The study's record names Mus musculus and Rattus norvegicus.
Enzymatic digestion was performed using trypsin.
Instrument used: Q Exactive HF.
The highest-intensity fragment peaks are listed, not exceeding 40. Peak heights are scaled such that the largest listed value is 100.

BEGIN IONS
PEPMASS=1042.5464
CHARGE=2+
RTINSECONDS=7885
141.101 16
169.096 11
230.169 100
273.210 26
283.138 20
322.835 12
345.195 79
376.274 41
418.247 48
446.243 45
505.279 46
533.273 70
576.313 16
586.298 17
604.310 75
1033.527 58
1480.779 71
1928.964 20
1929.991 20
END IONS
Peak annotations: y1 +K[TMT6plex] 376.274, y12 1480.779, b1 +[TMT6plex]-D 345.195, b2 +T 446.243, b3 +S 533.273, b4 +A 604.310, b4-H2O 586.298, a2 418.247, a3 505.279, a4 576.313, int. AP-CO 141.101, int. AP 169.096, int. PAN 283.138, tag ion 230.169
Top candidate: [TMT6plex]-DTSAPANFASSSTLEK[TMT6plex] (90%)
Modified residues: a TMT 6/10/11-plex tag on the N-terminus and a TMT 6/10/11-plex tag on K16 | Organism: Rattus norvegicus | Neutral mass: 2083.078 Da | Residues whose order the peaks leave open: P5-E15